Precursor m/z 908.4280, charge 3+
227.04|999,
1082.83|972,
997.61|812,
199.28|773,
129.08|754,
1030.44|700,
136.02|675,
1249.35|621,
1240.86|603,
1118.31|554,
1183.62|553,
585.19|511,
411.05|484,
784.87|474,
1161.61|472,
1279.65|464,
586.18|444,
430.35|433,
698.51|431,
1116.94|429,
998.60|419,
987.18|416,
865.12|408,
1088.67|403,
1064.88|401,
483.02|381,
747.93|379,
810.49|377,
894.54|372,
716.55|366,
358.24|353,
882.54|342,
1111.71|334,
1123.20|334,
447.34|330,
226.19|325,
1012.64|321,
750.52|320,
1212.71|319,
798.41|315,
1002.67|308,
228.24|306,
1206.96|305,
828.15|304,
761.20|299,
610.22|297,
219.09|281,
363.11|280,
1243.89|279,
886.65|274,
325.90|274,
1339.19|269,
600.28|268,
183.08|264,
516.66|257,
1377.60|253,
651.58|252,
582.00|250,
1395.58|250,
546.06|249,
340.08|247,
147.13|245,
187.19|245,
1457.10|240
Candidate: LLMMAGIDDCYTSARGCTATLGNFAK - fairly confident, 90%
Molecular formula: C115H187N31O37S4 | Calculated monoisotopic mass: 2722.2587 Da | Share of listed intensity explained: 35% | Observed mass: 2722.262 Da
Explained peaks:
mz,ion
147.13,y1
183.08,y3^2
750.52,y7
882.54,y17^2
997.61,y19^2
1082.83,y21^2
1118.31,y22^2
1183.62,y23^2
1249.35,y24^2
227.04,b2
358.24,b3
1123.20,b22^2
129.08,y1-H2O
340.08,b3-H2O
600.28,b6-NH3
199.28,a2
136.02,immonium Y

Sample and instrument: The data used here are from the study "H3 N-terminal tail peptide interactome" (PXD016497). In terms of species, the sample is from Xenopus laevis. Conditions of this sample: material: egg extract; extract: biotinylated H3.3 N-terminal tail peptide pull-down, streptavidin beads. The digest was prepared with trypsin. Instrument = Orbitrap Fusion; fragmentation = HCD. Expect fragment mass errors of up to 0.5 m/z.